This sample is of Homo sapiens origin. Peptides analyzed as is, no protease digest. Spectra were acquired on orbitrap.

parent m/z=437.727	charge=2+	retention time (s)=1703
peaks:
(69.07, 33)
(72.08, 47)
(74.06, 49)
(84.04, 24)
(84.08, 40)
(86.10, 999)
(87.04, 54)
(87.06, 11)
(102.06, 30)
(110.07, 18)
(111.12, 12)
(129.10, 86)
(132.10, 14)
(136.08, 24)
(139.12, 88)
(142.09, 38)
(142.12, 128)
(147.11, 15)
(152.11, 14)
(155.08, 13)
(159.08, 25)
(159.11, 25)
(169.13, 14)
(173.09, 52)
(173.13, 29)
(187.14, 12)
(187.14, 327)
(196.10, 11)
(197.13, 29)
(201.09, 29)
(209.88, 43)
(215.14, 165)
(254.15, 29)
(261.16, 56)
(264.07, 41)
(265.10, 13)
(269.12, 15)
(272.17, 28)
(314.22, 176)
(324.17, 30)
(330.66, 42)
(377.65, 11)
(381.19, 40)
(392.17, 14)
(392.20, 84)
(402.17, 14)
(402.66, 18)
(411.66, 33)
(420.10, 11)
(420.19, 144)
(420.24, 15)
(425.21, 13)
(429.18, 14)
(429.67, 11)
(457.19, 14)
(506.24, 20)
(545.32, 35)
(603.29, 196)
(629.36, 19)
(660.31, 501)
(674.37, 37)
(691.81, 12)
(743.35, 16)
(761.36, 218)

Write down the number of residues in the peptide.
A total of 9 residues.

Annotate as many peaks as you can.
74.06  immonium T
84.08  immonium K-NH3
86.10  immonium L/I
87.06  immonium N
129.10  y1-H2O
147.11  y1
155.08  internal-GP
159.08  internal-TG
187.14  a2
197.13  b2-H2O
215.14  b2
254.15  b3-H2O
261.16  y3
269.12  internal-GPN
330.66  y7++
381.19  y8++
392.20  y4
457.19  internal-PNMGG
506.24  y5
603.29  y6
660.31  y7
743.35  y8-H2O
761.36  y8

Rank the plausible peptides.
ITGPNMGGK, very high

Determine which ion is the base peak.
m/z 86.10 corresponds to immonium L/I, i.e. the immonium ion of leucine or isoleucine.

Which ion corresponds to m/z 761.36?
The identity of the m/z 761.36 peak is y8: the last 8 residues (TGPNMGGK), charge 1+.

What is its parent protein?
DNA mismatch repair protein Msh2 (MSH2, P43246), residues 667 to 675 (not unique: other genes encoding it, 1).

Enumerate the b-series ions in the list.
b2.